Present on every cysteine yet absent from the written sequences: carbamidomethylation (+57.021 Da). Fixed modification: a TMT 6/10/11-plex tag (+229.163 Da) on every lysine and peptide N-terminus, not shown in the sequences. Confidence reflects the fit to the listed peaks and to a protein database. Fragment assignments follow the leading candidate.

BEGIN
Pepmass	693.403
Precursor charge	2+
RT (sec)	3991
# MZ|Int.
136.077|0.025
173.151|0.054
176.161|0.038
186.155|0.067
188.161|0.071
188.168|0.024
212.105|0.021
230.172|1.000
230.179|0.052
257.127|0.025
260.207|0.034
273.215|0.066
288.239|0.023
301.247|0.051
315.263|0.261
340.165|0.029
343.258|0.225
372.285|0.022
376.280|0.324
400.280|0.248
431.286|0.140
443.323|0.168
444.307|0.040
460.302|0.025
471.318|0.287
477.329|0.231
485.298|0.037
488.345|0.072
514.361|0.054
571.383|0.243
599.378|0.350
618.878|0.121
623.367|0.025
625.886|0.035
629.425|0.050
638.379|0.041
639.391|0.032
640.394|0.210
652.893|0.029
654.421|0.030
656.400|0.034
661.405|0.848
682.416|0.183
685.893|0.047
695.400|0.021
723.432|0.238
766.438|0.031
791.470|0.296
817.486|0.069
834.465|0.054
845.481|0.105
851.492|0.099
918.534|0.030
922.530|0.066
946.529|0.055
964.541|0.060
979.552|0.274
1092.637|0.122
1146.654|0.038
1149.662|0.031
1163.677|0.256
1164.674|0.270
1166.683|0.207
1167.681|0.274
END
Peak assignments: 376.280 -> y1 | 477.329 -> y2 | 640.394 -> y3 | 343.258 -> b1 | 400.280 -> b2 | 471.318 -> b3 | 599.378 -> b4 | 460.302 -> y2-NH3 | 623.367 -> y3-NH3 | 723.432 -> y4-CH4SO | 851.492 -> y5-CH4SO | 922.530 -> y6-CH4SO | 979.552 -> y7-CH4SO | 682.416 -> b5-CH4SO | 845.481 -> b6-CH4SO | 946.529 -> b7-CH4SO | 315.263 -> a1 | 372.285 -> a2 | 443.323 -> a3 | 571.383 -> a4 | 661.405 -> p-CH4SO 2+ | 257.127 -> int GAQ | 136.077 -> imm. Y | 230.172 -> intact tag
Proposed sequence: LGAQM[Oxidation]YTK
Confidence: 0.99
Chemical formula: C56[13C]8H106N12[15N]2O17S
Monoisotopic mass: 1384.7790 Da
Precursor neutral mass: 1384.791 Da
Residues the ladder does not order: none

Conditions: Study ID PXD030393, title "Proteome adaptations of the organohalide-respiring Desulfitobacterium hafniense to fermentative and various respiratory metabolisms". Origin (species): Desulfitobacterium hafniense DCB-2. Sample details: strain: DCB-2; material: cells; extract: OFF-Gel peptide fraction; fraction: 12. Cleavage enzyme: trypsin. Spectra were recorded on Orbitrap Fusion Lumos using HCD fragmentation.